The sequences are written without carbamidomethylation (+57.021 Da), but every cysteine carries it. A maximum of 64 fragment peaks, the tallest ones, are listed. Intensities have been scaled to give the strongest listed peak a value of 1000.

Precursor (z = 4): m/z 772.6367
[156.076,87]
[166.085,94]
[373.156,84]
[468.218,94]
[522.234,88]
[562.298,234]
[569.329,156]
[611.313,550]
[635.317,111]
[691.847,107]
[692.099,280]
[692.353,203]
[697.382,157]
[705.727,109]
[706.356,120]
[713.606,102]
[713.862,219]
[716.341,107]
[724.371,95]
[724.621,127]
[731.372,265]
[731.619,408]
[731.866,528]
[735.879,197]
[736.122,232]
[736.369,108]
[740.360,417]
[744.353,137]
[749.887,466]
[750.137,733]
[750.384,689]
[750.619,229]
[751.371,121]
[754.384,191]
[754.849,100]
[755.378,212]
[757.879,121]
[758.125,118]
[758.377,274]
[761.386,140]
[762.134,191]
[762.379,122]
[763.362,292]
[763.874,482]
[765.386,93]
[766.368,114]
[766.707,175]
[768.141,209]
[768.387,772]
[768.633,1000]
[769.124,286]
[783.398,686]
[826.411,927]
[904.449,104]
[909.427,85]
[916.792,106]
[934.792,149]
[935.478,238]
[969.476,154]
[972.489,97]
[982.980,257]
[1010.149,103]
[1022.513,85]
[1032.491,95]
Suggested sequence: REPLDEGGLRPPPPRPRPLPCSCESAF
Certainty: weak, 60%
Other contenders: none of these (weak, 40%)
Precursor neutral mass: 3086.518 Da
Assigned peaks: 768.633 = p-NH3 4+ iso1, 826.411 = y22 3+, 768.387 = p-NH3 4+, 783.398 = y21 3+, 611.313 = b5, 740.360 = b6, 982.980 = y17 2+, 562.298 = b10 2+, 768.141 = p-H2O 4+, 934.792 = y25 3+, 166.085 = y1

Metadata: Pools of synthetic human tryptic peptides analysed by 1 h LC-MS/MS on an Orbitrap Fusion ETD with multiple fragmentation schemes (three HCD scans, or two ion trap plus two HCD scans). Sample details: run type: standard. Fragmentation by HCD. Source: synthetic peptides.